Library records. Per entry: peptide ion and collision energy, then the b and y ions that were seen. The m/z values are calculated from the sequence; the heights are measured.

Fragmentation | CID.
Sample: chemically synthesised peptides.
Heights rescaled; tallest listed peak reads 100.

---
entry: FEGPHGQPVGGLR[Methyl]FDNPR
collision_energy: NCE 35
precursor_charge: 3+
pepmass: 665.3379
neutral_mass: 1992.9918
ions:
- [272.172, 2.7, "y2"]
- [277.118, 2.7, "b2"]
- [386.215, 27.0, "y3"]
- [494.770, 1.4, "y8++"]
- [501.242, 2.7, "y4"]
- [523.281, 4.1, "y9++"]
- [532.251, 2.7, "b11++"]
- [568.251, 10.8, "b5"]
- [572.815, 2.7, "y10++"]
- [588.793, 4.1, "b12++"]
- [621.341, 39.2, "y11++"]
- [625.273, 5.4, "b6"]
- [648.310, 8.1, "y5"]
- [673.852, 4.1, "b13++"]
- [685.370, 13.5, "y12++"]
- [713.881, 100.0, "y13++"]
- [747.386, 1.4, "b14++"]
- [753.331, 14.9, "b7"]
- [782.411, 24.3, "y14++"]
- [804.900, 45.9, "b15++"]
- [818.427, 1.4, "y6"]
- [830.937, 9.5, "y15++"]
- [859.448, 31.1, "y16++"]
- [861.921, 9.5, "b16++"]
- [910.447, 2.7, "b17++"]
- [923.969, 2.7, "y17++"]
- [949.453, 1.4, "b9"]

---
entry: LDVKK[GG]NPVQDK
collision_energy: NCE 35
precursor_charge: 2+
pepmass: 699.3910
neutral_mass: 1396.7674
ions:
- [262.140, 3.0, "y2"]
- [328.187, 2.0, "b3"]
- [390.198, 4.0, "y3"]
- [456.282, 2.0, "b4"]
- [489.267, 3.0, "y4"]
- [504.795, 1.0, "b8++"]
- [535.801, 16.0, "y8++"]
- [585.336, 100.0, "y9++"]
- [586.320, 66.0, "y5"]
- [626.338, 11.0, "b10++"]
- [642.849, 18.0, "y10++"]
- [812.462, 14.0, "b6"]
- [942.500, 23.0, "y7"]
- [1008.584, 10.0, "b8"]
- [1070.595, 3.0, "y8"]
- [1136.642, 8.0, "b9"]
- [1251.669, 5.0, "b10"]

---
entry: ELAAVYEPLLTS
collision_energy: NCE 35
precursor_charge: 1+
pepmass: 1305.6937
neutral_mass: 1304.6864
ions:
- [484.277, 2.0, "b5"]
- [530.318, 36.0, "y5"]
- [647.340, 7.0, "b6"]
- [659.361, 10.0, "y6"]
- [776.383, 44.0, "b7"]
- [822.424, 14.0, "y7"]
- [873.435, 2.0, "b8"]
- [921.493, 4.0, "y8"]
- [986.519, 25.0, "b9"]
- [992.530, 4.0, "y9"]
- [1063.567, 3.0, "y10"]
- [1099.603, 100.0, "b10"]
- [1200.651, 81.0, "b11"]

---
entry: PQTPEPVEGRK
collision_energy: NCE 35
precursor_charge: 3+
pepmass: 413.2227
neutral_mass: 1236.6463
ions:
- [180.621, 1.0, "y3++"]
- [226.119, 16.0, "b2"]
- [245.143, 3.0, "y4++"]
- [327.166, 15.0, "b3"]
- [343.203, 100.0, "y6++"]
- [360.235, 14.0, "y3"]
- [407.725, 35.0, "y7++"]
- [424.219, 1.0, "b4"]
- [456.251, 20.0, "y8++"]
- [489.278, 55.0, "y4"]
- [506.775, 51.0, "y9++"]
- [546.278, 4.0, "b10++"]
- [553.262, 60.0, "b5"]
- [570.804, 10.0, "y10++"]
- [588.346, 11.0, "y5"]
- [650.314, 3.0, "b6"]
- [685.399, 16.0, "y6"]
- [749.383, 2.0, "b7"]